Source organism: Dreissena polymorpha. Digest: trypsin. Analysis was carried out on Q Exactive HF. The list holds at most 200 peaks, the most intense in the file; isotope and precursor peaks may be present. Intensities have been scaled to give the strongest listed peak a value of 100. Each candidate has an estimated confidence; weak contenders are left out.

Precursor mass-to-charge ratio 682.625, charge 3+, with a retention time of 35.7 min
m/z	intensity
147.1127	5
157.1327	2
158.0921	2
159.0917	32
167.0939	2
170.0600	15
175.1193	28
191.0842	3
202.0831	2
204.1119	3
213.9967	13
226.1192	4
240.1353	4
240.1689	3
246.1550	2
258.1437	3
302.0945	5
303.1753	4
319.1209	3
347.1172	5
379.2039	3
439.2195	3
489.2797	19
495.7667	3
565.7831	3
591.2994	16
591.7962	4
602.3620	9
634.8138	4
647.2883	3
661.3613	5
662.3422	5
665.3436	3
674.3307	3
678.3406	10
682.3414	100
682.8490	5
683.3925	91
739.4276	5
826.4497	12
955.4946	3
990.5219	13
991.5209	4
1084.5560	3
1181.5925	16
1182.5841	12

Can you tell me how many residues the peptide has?
It contains 17 residues.

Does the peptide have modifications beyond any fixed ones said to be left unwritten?
Yes - carbamidomethylation on C2.

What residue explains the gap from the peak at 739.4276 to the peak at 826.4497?
Subtraction gives 87.0221, which matches the residue mass of serine (S) (87.0320).

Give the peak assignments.
y(1) +R 175.12, y(2) +Q 303.18, y(4) +SV 489.28, y(5) +I 602.36, y(6) +H 739.43, y(7) +S 826.45, y(8) +E 955.49, y(10) +PE 1181.59, y(10)^2 591.30, y(11)^2 +S 634.81, b(2) +WC[Carbamidomethyl] 347.12, y(1)-NH3 158.09, a(2) 319.12, internal NS 202.08, immonium W 159.09, y(10)^2 13C 591.80

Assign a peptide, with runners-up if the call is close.
WC[Carbamidomethyl]NSDDSPEESHISVQR - 99%

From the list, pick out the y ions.
y1, y2, y4, y5, y6, y7, y8, y10 and y11.